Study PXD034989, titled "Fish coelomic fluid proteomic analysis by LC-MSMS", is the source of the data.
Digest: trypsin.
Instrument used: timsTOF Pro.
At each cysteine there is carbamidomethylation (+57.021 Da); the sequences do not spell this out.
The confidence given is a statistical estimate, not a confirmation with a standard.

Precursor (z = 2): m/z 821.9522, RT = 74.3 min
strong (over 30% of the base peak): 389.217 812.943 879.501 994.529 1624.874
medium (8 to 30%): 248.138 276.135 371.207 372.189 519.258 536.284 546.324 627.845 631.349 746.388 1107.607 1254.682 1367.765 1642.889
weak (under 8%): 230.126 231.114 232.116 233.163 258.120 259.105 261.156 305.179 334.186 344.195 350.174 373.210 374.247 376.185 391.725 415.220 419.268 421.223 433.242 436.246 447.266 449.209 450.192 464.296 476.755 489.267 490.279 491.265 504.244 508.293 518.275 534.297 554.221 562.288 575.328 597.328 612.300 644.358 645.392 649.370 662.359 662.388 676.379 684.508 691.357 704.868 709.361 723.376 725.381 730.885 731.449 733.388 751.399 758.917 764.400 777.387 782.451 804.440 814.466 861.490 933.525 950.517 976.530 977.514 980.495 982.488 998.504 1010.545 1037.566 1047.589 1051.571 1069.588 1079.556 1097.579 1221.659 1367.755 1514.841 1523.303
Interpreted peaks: 305.179 y3, 433.242 y4, 546.324 y5, 645.392 y6, 782.451 y7, 391.725 y7²⁺, 879.501 y8, 994.529 y9, 1107.607 y10, 1254.682 y11, 627.845 y11²⁺, 1367.765 y12, 1514.841 y13, 276.135 b2, 389.217 b3, 536.284 b4, 649.370 b5, 764.400 b6, 998.504 b8, 1097.579 b9, 861.490 y8-H2O, 976.530 y9-H2O, 977.514 y9-NH3, 258.120 b2-H2O, 259.105 b2-NH3, 371.207 b3-H2O, 372.189 b3-NH3, 518.275 b4-H2O, 519.258 b4-NH3, 631.349 b5-H2O, 746.388 b6-H2O, 980.495 b8-H2O, 1079.556 b9-H2O, 597.328 b10-NH3²⁺, 704.868 b12-NH3²⁺, 248.138 a2, 508.293 a4, 1069.588 a9, 812.943 prec-H2O²⁺, 1642.889 prec, 334.186 int. PHV, 376.185 int. FID, 489.267 int. IFID, 575.328 int. PHVLQ, 662.359 int. PHVLQS
Likeliest peptide: QFIFIDPHVLQSAK
Certainty: 99%
Mods: none
Calculated mass: 1641.8879 Da
Backbone bonds with an ion: 11 of 13